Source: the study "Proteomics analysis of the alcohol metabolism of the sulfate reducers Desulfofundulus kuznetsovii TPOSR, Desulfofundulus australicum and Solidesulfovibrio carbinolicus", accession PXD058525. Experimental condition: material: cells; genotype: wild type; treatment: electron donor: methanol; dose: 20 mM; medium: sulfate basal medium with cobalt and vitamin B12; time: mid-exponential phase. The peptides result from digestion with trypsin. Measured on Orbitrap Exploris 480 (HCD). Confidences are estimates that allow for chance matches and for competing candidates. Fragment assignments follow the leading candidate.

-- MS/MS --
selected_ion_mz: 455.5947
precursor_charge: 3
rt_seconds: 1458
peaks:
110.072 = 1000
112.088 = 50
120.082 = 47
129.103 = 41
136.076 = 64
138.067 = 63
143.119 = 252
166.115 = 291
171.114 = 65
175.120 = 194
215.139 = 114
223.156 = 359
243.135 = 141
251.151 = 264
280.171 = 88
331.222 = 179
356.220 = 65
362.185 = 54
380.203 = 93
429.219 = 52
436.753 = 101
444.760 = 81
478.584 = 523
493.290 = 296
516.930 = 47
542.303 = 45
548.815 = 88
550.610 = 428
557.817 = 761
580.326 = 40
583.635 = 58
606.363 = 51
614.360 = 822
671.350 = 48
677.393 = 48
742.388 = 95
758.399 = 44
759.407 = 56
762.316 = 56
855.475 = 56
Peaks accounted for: y1+ = 175.120 | y2+ = 331.222 | y2++ = 166.115 | y4++ = 280.171 | y6+ = 759.407 | y7++ = 436.753 | y8++ = 493.290 | y9++ = 557.817 | y10++ = 614.360 | b2+ = 251.151 | b5+ = 606.363 | y3-NH3+ = 429.219 | y4-NH3+ = 542.303 | y5-NH3+ = 671.350 | y6-NH3+ = 742.388 | y7-NH3+ = 855.475 | y9-H2O++ = 548.815 | b3-H2O+ = 362.185 | a2+ = 223.156 | int LE-CO = 215.139 | int LE = 243.135 | int LEI = 356.220 | immonium H = 110.072 | immonium R-NH3 = 112.088
Suggested sequence: HLEIIAEIDRR
Estimated probability: 99%
Mods: none | Molecular formula: C59H101N19O18 | Theoretical neutral mass: 1363.7572 Da | Intensity explained: 73% | Bonds covered: 8 of 10 | Protein: Alpha-1,4 glucan phosphorylase (C3Y92_00230, A0A4V0YQB8) | Residues: 384-394 | Precursor neutral mass: 1363.762 Da